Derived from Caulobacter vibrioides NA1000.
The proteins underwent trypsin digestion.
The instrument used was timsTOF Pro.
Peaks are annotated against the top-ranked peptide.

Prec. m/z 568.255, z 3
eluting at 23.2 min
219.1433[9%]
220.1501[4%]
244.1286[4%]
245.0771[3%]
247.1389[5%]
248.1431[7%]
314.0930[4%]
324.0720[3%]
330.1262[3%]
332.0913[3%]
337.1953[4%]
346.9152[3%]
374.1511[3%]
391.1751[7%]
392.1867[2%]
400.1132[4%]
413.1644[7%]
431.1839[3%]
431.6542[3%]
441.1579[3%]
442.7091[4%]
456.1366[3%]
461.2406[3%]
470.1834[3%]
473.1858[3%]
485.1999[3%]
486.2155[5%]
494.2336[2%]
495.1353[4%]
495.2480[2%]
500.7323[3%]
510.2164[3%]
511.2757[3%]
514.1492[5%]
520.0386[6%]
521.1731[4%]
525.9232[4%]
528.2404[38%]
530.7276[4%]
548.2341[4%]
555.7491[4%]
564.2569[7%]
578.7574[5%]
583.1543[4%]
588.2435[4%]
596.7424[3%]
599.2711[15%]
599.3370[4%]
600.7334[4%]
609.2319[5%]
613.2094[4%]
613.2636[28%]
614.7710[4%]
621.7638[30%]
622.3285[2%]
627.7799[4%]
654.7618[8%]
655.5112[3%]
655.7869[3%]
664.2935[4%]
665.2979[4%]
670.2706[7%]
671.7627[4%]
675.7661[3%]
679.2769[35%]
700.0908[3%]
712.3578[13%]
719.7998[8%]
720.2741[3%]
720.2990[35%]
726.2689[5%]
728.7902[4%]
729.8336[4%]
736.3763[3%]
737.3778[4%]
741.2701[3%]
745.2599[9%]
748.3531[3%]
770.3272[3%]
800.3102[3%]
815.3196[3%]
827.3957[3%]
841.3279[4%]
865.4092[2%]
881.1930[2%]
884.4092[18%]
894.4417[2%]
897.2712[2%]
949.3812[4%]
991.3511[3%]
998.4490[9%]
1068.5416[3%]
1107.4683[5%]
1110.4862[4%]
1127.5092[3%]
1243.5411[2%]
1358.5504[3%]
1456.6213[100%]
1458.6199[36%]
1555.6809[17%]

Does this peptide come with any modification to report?
No reportable modification.

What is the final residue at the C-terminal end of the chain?
Glutamate [E].

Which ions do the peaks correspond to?
391.1751 = y3 | 528.2404 = y4 | 599.2711 = y5 | 712.3578 = y6 | 827.3957 = y7 | 884.4092 = y8 | 442.7091 = y8(2+) | 998.4490 = y9 | 1127.5092 = y10 | 564.2569 = y10(2+) | 621.7638 = y11(2+) | 679.2769 = y12(2+) | 1456.6213 = y13 | 461.2406 = b4 | 1555.6809 = b14 | 245.0771 = y2-H2O | 374.1511 = y3-NH3 | 1110.4862 = y10-NH3 | 555.7491 = y10-NH3(2+) | 613.2636 = y11-NH3(2+) | 670.2706 = y12-H2O(2+) | 719.7998 = y13-H2O(2+) | 720.2990 = y13-NH3(2+) | 244.1286 = internal KD | 330.1262 = internal VDD | 337.1953 = internal AHK

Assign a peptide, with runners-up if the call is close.
  FVVDDENGDLAHKDE - 99%

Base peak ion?
m/z 1456.6213: y13, the last 13 residues (VDDENGDLAHKDE), charge 1+.

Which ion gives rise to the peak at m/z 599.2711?
That's y5 at m/z 599.2711, in other words the last 5 residues (AHKDE), charge 1+.

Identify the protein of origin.
Beta-barrel assembly machine (BAM) protein BamF (bamF, A0A0H3C6G4), residues 110 to 124.

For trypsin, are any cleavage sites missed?
1 skipped, after K13.